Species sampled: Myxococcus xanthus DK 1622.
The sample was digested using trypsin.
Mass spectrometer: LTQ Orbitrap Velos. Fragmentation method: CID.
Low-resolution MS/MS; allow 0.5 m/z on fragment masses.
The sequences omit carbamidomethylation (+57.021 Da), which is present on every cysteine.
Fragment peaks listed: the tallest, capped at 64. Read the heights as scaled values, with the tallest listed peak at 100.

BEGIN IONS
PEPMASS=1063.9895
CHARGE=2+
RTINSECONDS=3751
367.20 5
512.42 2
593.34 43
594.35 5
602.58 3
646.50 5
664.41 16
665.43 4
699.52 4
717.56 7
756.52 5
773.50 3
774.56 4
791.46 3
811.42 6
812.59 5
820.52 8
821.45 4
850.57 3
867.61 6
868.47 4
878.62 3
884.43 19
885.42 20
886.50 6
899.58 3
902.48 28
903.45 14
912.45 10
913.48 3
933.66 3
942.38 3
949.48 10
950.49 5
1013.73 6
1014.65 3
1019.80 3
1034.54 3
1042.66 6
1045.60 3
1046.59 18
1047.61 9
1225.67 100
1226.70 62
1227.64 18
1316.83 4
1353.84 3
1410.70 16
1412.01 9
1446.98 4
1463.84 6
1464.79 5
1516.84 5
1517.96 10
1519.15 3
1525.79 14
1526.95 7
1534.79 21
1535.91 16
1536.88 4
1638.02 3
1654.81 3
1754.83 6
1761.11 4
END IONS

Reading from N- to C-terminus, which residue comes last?
Residue: lysine (K).

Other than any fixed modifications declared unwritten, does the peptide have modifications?
None.

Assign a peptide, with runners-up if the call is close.
LMQTQDGQPDTTFAPEGYK (0.99)

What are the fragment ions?
y_3 (367.20), y_5 (593.34), y_5 13C (594.35), y_6 (664.41), y_6 13C (665.43), b_6-H2O (699.52), b_7-H2O (756.52), b_7 (774.56), y_7 (811.42), b_8-H2O (884.43), b_8-NH3 (885.42), b_8-NH3 13C (886.50), b_8 (902.48), b_8 13C (903.45), y_8 (912.45), y_8 13C (913.48), y_11 (1225.67), y_11 13C (1226.70), y_12 (1353.84), y_13 (1410.70), b_13 (1463.84), b_13 13C (1464.79), b_14-H2O (1516.84), y_14 (1525.79), y_14 13C (1526.95), b_14 (1534.79), b_14 13C (1535.91), y_16 (1754.83)

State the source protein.
Conserved domain protein (MXAN_5024, Q1D2E4), residues 326 to 344.

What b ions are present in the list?
b7, b8, b13 and b14.

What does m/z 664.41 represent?
m/z 664.41: y_6, the last 6 residues (APEGYK), charge 1+.